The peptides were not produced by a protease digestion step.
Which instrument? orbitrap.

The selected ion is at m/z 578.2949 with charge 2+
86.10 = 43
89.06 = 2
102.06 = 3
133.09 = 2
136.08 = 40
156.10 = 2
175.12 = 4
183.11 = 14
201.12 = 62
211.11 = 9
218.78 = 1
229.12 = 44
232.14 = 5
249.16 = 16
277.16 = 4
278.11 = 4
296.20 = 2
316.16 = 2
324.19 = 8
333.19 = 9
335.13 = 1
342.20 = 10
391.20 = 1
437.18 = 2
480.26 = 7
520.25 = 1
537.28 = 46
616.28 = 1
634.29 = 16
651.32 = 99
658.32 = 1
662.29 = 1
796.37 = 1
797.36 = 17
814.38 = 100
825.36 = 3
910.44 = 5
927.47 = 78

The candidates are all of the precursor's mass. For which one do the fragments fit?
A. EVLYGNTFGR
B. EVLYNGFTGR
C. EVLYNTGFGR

Chosen: B (EVLYNGFTGR). Totals of matched b and y ions: 8 for A, 10 for B and 8 for C.

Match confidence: confident
Annotated peaks:
- 86.10: immonium L/I
- 102.06: a_1
- 136.08: immonium Y
- 175.12: y_1
- 201.12: a_2
- 211.11: b_2-H2O
- 229.12: b_2
- 232.14: y_2
- 249.16: internal LY-CO
- 277.16: internal LY
- 278.11: internal YN
- 316.16: y_3-NH3
- 324.19: b_3-H2O
- 333.19: y_3
- 335.13: internal YNG
- 342.20: b_3
- 391.20: internal LYN
- 480.26: y_4
- 520.25: y_5-NH3
- 537.28: y_5
- 634.29: y_6-NH3
- 651.32: y_6
- 658.32: b_6-H2O
- 796.37: y_7-H2O
- 797.36: y_7-NH3
- 814.38: y_7
- 910.44: y_8-NH3
- 927.47: y_8